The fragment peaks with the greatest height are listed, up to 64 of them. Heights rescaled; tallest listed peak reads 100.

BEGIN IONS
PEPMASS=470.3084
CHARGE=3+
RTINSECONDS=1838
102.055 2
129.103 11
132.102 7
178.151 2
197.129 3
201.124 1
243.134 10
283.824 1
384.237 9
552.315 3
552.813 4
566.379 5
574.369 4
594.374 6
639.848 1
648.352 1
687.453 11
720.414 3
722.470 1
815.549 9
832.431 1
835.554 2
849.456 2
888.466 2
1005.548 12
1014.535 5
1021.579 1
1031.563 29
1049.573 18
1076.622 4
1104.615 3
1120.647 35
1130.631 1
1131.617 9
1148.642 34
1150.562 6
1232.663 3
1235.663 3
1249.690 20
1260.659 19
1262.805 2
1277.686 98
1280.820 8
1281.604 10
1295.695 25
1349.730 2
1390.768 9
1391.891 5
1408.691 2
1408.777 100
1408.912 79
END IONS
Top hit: RVQPIKLARVTK, probability 0.90
Elemental formula: C63H117N21O15; Calculated monoisotopic mass: 1407.9038 Da; Bond coverage: 5 of 11; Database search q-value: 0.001; Species: Homo sapiens; Neutral mass: 1407.903 Da; Order not fixed by the main ion series: R1-Q3, P4-I5, A8-T11
Peak labels: y5 = 574.369 | y6 = 687.453 | y7 = 815.549 | b3 = 384.237 | b5 = 594.374 | b6 = 722.470 | b7 = 835.554 | b11 = 1262.805 | y1-H2O = 129.103 | a5 = 566.379 | p = 1408.912

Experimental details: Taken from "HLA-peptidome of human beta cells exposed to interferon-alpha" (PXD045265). The analysed material came from Homo sapiens. Recorded for this sample: strain: ECN90 beta-cell line; material: pancreatic beta cells; treatment: interferon-alpha; fraction: odd HPLC fractions pool. Proteolytic digestion was not part of the sample preparation. Tandem mass spectra were obtained on Q Exactive HF.